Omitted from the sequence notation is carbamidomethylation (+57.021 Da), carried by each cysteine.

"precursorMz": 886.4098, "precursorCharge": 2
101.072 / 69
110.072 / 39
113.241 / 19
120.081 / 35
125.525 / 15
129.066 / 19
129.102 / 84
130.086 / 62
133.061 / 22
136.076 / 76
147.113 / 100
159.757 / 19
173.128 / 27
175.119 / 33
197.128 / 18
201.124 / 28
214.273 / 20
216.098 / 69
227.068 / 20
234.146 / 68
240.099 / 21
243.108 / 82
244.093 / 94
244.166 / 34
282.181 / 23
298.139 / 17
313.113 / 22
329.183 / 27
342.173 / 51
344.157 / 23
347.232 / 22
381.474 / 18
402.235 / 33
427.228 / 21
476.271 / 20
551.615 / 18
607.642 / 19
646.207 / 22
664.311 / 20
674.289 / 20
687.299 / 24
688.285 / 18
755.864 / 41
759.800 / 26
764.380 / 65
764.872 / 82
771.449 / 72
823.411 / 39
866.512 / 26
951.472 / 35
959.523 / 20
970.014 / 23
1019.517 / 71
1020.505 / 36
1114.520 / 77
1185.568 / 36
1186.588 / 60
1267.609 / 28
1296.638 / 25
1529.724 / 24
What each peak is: 147.113 -> y1 | 234.146 -> y2 | 347.232 -> y3 | 476.271 -> y4 | 823.411 -> y7 | 951.472 -> y8 | 1114.520 -> y9 | 1185.568 -> y10 | 764.872 -> y13(2+) | 244.093 -> b2 | 129.102 -> y1-H2O | 130.086 -> y1-NH3 | 755.864 -> y13-H2O(2+) | 227.068 -> b2-NH3 | 313.113 -> b3-H2O | 216.098 -> a2 | 344.157 -> internal SQQ | 101.072 -> imm. Q | 120.081 -> imm. F | 136.076 -> imm. Y
Candidates, best first: {"[Acetyl]-SNSQQAYQEAFEISK": "99%"}
Mods: acetylation on the N-terminus | Elemental formula: C76H114N20O29 | Error: -0.6 ppm | Matched intensity: 47% | Cleavages seen: 9 of 14 | Source protein: 14-3-3 protein beta/alpha (YWHAB, P31946) | Residues: 145-159 | Taxon: Homo sapiens | Precursor neutral mass: 1770.805 Da | Residues the ladder does not order: S1-N2, S3-Q5, E9-F11

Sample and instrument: Species of origin: Homo sapiens. Recorded for this sample: material: cell line; strain: OVISE. Fragmented using HCD.